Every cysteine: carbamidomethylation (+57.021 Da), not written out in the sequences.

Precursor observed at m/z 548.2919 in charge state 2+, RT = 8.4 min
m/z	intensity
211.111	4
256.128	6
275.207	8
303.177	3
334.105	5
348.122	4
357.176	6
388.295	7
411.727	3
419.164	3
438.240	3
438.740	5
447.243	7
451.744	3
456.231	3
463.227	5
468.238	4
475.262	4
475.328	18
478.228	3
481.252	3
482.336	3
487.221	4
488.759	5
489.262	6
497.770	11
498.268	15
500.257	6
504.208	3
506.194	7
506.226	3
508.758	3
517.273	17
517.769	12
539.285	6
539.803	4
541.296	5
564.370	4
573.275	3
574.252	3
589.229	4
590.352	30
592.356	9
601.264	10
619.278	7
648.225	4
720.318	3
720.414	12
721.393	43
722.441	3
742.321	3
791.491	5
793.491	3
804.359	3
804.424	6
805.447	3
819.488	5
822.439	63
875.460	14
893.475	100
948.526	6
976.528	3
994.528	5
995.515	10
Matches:
1) TTATMDSIKK | confident
PTMs: none
Formula: C45H82N12O17S
Neutral mass: 1094.569 Da
Stretches of unproven order: none
Fragment annotation:
y(8) 893.48
y(7) 822.44
y(6) 721.39
y(5) 590.35
y(4) 475.33
y(8)-H2O 875.46
y(9)++ 497.77
y(2) 275.21
y(8)++ 447.24
y(3) 388.30
y(7)-H2O 804.42
y(9)-H2O++ M+1 489.26
p-H2O++ 539.29
b(4)-H2O 357.18
b(3)-H2O 256.13
y(9)-H2O++ 488.76
y(9) 994.53
MDS internal 334.11
TMD internal 348.12
y(7)++ 411.73
ATMD internal 419.16
y(9)-H2O 976.53
b(5) 506.23
y(8)-H2O++ 438.24

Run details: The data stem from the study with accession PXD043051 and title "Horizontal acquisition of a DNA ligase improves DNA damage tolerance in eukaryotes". The sample derives from Adineta vaga. The proteins had been digested by trypsin. The peptides were measured on timsTOF Pro.